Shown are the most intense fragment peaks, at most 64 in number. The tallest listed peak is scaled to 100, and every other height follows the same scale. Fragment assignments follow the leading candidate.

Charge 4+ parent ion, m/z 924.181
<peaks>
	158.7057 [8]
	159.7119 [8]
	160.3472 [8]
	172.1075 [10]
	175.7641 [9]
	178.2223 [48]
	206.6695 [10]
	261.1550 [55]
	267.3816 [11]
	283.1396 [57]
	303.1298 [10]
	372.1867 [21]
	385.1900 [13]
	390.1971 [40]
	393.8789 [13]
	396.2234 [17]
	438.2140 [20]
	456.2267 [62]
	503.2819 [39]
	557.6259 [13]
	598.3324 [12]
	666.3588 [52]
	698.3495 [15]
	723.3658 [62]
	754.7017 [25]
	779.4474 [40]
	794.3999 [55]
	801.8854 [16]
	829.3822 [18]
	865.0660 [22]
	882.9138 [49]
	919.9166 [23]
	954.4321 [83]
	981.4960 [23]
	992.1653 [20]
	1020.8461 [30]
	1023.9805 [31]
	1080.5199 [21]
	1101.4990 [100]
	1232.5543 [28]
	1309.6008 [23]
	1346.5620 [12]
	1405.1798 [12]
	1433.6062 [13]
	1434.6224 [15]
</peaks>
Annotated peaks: 261.1550 y3 +GGK; 390.1971 y4 +E; 503.2819 y5 +L; 723.3658 y7 +GY; 794.3999 y8 +A; 954.4321 y9 +C(cam); 1101.4990 y10 +F; 1232.5543 y11 +M; 1346.5620 y12 +N; 1433.6062 y13 +S; 385.1900 b3 +C(pyrocam)LK; 456.2267 b4 +A; 666.3588 b6 +PI; 779.4474 b7 +L; 981.4960 b9 +SD; 882.9138 b16^2; 1023.9805 b19^2 +PGQ; 1080.5199 b20^2 +I; 865.0660 b24^3; 372.1867 y4-18; 438.2140 b4-18; 919.9166 prec-17^4; 283.1396 PGQ internal; 303.1298 TSN internal; 396.2234 PGQI internal
Putative IDs:
* C(pyrocam)LKAPILSDSSC(cam)KSAYPGQITSNMFC(cam)AGYLEGGK	0.70
* something unlisted	0.30

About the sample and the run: The origin of the sample is Mycolicibacterium smegmatis. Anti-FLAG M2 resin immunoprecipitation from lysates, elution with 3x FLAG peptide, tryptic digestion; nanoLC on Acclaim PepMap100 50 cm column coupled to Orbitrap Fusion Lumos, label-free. Experimental condition: material: cells; genotype: ApeB-FLAG; treatment: anhydrotetracycline induction; dose: 10 ng/mL anhydrotetracycline; time: stationary phase (24 h); medium: Middlebrook 7H9 with 0.2% glycerol and 0.05% Tween 80; extract: anti-FLAG immunoprecipitation eluate. The protease used was trypsin. Mass spectrometer: Orbitrap Fusion Lumos. Fragmentation method: HCD.